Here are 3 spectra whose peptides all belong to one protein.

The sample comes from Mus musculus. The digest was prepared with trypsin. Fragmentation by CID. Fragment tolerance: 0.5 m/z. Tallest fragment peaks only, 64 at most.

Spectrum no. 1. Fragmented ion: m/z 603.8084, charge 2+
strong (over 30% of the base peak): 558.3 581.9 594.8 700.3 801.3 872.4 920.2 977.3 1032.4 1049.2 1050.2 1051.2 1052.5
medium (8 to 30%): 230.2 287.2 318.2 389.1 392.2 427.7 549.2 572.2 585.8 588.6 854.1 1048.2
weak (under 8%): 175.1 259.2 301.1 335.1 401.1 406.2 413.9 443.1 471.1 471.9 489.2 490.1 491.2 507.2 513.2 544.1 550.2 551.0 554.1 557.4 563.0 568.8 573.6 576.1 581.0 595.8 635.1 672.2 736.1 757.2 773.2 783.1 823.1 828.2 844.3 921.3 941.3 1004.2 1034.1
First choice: (tmt)-GPSTQTAC(cam)R (0.99)
Ion assignments:
y1	175.1
a1	259.2
b1	287.2
y5^2	318.2
y2	335.1
y3-NH3	389.1
y3	406.2
a3	443.1
b3	471.1
y4-NH3	490.1
y4	507.2
b4	572.2
prec-H2O^2	594.8
b5	700.3
b6	801.3
a7	844.3
b7	872.4
y8	920.2
y8 M+1	921.3
b8	1032.4

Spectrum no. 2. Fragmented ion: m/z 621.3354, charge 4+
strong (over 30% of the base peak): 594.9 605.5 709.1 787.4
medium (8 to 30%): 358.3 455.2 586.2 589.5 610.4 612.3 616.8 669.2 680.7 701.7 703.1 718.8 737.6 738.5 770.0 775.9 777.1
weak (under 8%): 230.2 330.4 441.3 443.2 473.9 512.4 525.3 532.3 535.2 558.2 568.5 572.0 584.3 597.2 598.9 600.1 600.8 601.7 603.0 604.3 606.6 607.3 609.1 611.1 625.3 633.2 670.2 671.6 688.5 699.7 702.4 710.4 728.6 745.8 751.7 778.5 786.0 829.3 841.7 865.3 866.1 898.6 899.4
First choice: (tmt)-QPGLQRPGPGAGGPTGRPEGGGPR (0.99)
Ion assignments:
b1	358.3
y5	443.2
b2	455.2
b3	512.4
b17^3	605.5
prec-H2O^4	616.8
b4	625.3
y7	669.2
y7 M+1	670.2
b19^3	680.7
y23^3	709.1
y16^2	710.4
b21^3	718.8
y18^2	787.4

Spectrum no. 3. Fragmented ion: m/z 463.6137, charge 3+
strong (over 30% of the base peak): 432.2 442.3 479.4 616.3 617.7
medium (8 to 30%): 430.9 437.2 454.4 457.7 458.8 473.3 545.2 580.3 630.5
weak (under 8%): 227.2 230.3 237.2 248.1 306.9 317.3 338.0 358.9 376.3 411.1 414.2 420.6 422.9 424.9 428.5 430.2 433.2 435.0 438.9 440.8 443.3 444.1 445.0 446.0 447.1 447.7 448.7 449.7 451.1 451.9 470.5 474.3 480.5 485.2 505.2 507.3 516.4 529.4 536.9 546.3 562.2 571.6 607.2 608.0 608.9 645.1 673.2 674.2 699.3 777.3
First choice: (tmt)-SDLQSRPK(tmt) (0.99)
Ion assignments:
y4^2	358.9
y1	376.3
y5^2	422.9
b2	432.2
b2 M+1	433.2
prec-H2O^3	457.7
y2	473.3
y2 M+1	474.3
y6^2	479.4
b7^2	507.3
b3	545.2
b3 M+1	546.3
b4	673.2
b4 M+1	674.2

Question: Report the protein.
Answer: Inositol-trisphosphate 3-kinase C (Itpkc, Q7TS72).

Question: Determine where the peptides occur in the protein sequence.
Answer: QPGLQRPGPGAGGPTGRPEGGGPR (36-59), SDLQSRPK (150-157), GPSTQTACR (250-258).

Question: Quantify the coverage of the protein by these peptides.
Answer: Coverage 6% (41/678 residues).